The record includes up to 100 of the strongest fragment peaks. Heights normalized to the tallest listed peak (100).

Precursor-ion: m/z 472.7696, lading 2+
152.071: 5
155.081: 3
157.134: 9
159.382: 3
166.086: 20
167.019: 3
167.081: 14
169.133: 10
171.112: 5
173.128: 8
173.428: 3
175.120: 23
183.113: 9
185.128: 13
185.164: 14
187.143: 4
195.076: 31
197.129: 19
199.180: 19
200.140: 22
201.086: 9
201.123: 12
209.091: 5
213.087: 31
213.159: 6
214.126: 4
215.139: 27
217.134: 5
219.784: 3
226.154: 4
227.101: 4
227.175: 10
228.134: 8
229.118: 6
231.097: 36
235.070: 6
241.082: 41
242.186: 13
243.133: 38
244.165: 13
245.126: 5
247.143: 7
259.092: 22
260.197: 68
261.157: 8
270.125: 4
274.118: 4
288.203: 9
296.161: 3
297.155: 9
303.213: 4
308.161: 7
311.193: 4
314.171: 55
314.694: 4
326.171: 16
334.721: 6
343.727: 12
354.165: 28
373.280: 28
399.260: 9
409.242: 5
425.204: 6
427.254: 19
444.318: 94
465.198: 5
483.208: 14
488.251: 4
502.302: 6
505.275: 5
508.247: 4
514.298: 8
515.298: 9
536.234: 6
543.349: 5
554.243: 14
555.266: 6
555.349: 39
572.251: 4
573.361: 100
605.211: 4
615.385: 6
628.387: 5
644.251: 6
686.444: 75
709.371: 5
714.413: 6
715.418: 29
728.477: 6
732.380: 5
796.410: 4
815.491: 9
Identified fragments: {"y2 +LK": 260.197, "y3 +L": 373.280, "y4 +A": 444.318, "y5 +E": 573.361, "y6 +L": 686.444, "y6 2+": 343.727, "y7 +E": 815.491, "b2 +EE": 259.092, "b5 +LEA": 572.251, "y2-H2O": 242.186, "y5-H2O": 555.349, "y6-H2O 2+": 334.721, "b2-H2O": 241.082, "b3-H2O": 354.165, "b4-H2O": 483.208, "b5-H2O": 554.243, "a2": 231.097, "int AL-CO": 157.134, "int AL": 185.128, "int LL-CO": 199.180, "int EA": 201.086, "int EL-CO": 215.139, "int LL": 227.175, "int EL": 243.133, "int LEA-H2O": 296.161, "int LEA": 314.171, "int LEAL": 427.254}
Peptide candidates:
#1 EELEALLK	0.99
Modifications: none
Bond coverage: 6 of 7
Source protein: C4-type zinc ribbon domain-containing protein (aq_1223, O67273)
Neutral mass: 943.525 Da

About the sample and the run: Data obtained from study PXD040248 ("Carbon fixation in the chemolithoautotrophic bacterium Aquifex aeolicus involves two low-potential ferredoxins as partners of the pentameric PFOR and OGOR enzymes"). Sample organism: Aquifex aeolicus. Experimental condition: strain: VF5; material: cells; medium: SME mineral medium with thiosulfate under H2/CO2; time: late exponential phase; extract: total protein extract (5% SDS), S-Trap digestion. Protease used: trypsin. Spectra from Q Exactive, fragmentation method HCD.